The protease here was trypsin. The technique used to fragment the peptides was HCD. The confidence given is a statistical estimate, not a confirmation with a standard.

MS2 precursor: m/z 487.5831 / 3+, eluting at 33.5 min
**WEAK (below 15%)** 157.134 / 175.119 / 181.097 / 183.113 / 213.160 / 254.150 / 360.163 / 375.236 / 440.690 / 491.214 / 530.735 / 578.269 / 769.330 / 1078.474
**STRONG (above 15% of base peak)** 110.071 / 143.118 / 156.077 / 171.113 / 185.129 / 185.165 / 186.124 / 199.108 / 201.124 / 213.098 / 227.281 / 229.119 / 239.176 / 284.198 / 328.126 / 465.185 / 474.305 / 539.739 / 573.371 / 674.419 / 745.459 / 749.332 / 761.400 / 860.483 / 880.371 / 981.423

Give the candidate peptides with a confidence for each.
VALVPTMGNLHDGH
Confidence: near certain

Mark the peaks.
* 110.071 = imm. H
* 143.118 = a2
* 156.077 = y1
* 157.134 = internal AL-CO
* 171.113 = b2
* 181.097 = internal PT-H2O
* 185.129 = internal AL
* 185.165 = internal LV-CO
* 199.108 = internal PT
* 213.098 = y2
* 213.160 = internal LV
* 284.198 = b3
* 328.126 = y3
* 440.690 = y8²⁺
* 465.185 = y4
* 491.214 = y9²⁺
* 530.735 = y10-H2O²⁺
* 539.739 = y10²⁺
* 578.269 = y5
* 749.332 = y7
* 880.371 = y8
* 981.423 = y9
* 1078.474 = y10

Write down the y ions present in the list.
y1, y2, y3, y4, y5, y7, y8, y9 and y10.